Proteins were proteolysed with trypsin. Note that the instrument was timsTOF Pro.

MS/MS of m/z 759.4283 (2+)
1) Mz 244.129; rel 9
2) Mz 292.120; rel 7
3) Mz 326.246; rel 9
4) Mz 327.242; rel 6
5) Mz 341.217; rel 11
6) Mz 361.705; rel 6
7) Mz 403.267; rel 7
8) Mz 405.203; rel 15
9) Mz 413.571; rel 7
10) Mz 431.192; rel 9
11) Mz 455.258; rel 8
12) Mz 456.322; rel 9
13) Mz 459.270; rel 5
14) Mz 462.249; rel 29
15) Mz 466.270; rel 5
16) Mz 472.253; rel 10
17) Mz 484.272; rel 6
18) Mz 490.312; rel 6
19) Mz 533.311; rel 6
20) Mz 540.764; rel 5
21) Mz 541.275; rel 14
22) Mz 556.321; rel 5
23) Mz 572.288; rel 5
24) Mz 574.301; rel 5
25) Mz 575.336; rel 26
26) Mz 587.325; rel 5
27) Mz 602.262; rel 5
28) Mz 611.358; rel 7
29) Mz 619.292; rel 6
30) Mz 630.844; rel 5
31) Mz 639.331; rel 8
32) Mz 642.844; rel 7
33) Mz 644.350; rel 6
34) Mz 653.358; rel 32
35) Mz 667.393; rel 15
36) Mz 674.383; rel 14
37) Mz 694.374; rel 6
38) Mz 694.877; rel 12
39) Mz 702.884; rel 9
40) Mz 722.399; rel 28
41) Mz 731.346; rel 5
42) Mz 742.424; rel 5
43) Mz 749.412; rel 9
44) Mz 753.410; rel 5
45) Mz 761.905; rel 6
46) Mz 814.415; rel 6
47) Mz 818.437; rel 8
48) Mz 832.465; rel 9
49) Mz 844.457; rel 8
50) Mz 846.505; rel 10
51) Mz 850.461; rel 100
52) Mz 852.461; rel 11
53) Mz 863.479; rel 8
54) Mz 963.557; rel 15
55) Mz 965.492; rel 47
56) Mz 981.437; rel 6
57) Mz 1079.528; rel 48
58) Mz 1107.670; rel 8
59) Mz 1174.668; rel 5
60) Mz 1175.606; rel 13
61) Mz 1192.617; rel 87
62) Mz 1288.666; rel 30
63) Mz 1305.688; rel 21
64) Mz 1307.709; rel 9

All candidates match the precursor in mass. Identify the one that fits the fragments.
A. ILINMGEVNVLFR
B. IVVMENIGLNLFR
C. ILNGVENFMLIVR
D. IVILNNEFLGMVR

Select D (IVILNNEFLGMVR). Per candidate, the matched b and y ions number 1 for A, 3 for B, 2 for C and 11 for D.

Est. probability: 0.99
Matched peaks: 326.246 = b3, 341.217 = int(ILN), 361.705 = y6^2+, 462.249 = y4, 575.336 = y5, 644.350 = y11-18^2+, 653.358 = y11^2+, 694.374 = y12-17^2+, 702.884 = y12^2+, 722.399 = y6, 965.492 = y8, 1079.528 = y9, 1175.606 = y10-17, 1192.617 = y10, 1288.666 = y11-17, 1305.688 = y11